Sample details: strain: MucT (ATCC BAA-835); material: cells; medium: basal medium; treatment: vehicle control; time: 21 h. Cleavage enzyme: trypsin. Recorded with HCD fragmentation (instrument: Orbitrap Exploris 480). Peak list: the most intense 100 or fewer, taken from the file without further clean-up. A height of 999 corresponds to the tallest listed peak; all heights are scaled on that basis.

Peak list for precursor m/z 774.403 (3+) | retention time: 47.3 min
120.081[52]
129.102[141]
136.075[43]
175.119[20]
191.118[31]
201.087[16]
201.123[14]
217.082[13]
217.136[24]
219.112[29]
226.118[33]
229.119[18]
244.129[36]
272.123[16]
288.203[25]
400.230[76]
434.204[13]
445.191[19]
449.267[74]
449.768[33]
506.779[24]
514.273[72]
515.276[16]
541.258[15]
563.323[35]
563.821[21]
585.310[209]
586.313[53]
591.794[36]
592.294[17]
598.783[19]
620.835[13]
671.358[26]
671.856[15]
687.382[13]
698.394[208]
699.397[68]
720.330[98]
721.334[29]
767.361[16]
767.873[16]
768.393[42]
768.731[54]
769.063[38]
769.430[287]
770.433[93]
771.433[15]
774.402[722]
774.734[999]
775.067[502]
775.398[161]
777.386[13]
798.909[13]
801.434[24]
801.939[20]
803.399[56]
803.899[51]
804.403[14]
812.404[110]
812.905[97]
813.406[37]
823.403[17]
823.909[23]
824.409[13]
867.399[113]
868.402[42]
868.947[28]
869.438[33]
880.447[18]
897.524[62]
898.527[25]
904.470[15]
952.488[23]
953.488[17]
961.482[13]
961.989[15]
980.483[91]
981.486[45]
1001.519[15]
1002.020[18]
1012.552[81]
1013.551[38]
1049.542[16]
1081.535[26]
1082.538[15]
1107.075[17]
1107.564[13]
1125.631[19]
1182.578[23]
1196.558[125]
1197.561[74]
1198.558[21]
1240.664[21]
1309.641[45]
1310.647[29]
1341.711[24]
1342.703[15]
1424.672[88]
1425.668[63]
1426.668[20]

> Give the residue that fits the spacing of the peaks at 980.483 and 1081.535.
Spacing 101.052 -> threonine (T), residue mass 101.048.

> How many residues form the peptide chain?
Length: 21 residues.

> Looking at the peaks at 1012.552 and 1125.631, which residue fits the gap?
The gap comes to 113.079. The residue that fits is leucine or isoleucine (L/I), residue mass 113.084.

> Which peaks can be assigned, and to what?
175.12 y_1, 400.23 y_4, 514.27 y_5, 585.31 y_6, 698.39 y_7, 769.43 y_8, 897.52 y_9, 449.27 y_9^2, 1012.55 y_10, 506.78 y_10^2, 1125.63 y_11, 563.32 y_11^2, 1240.66 y_12, 620.84 y_12^2, 1341.71 y_13, 671.36 y_13^2, 801.43 y_15^2, 1001.52 y_19^2, 720.33 b_6, 867.40 b_7, 434.20 b_7^2, 980.48 b_8, 1081.54 b_9, 1196.56 b_10, 598.78 b_10^2, 1309.64 b_11, 1424.67 b_12, 812.40 b_14^2, 868.95 b_15^2, 904.47 b_16^2, 961.48 b_17^2, 767.87 b_13-18^2, 803.40 b_14-18^2, 952.49 b_17-18^2, 768.39 prec-18^3, 774.40 prec^3, 201.12 int(DL-28), 217.08 int(TD), 226.12 int(PAG), 229.12 int(DL), 244.13 int(DK), 445.19 int(TDLD), 120.08 imm F, 136.08 imm Y, 449.77 y_9^2 M+1, 515.28 y_5 M+1, 563.82 y_11^2 M+1, 586.31 y_6 M+1, 671.86 y_13^2 M+1, 699.40 y_7 M+1, 721.33 b_6 M+1, 768.73 prec-18^3 M+1, 769.06 prec-18^3 M+2, 770.43 y_8 M+1, 771.43 y_8 M+2, 774.73 prec^3 M+1, 775.07 prec^3 M+2, 775.40 prec^3 M+3, 801.94 y_15^2 M+1, 803.90 b_14-18^2 M+1, 804.40 b_14-18^2 M+2, 812.91 b_14^2 M+1, 813.41 b_14^2 M+2, 868.40 b_7 M+1, 898.53 y_9 M+1, 961.99 b_17^2 M+1, 981.49 b_8 M+1, 1002.02 y_19^2 M+1, 1013.55 y_10 M+1, 1082.54 b_9 M+1, 1197.56 b_10 M+1, 1198.56 b_10 M+2, 1310.65 b_11 M+1, 1342.70 y_13 M+1, 1425.67 b_12 M+1, 1426.67 b_12 M+2

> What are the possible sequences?
YRDLGDFITDLDKAIANPAGR (almost certain)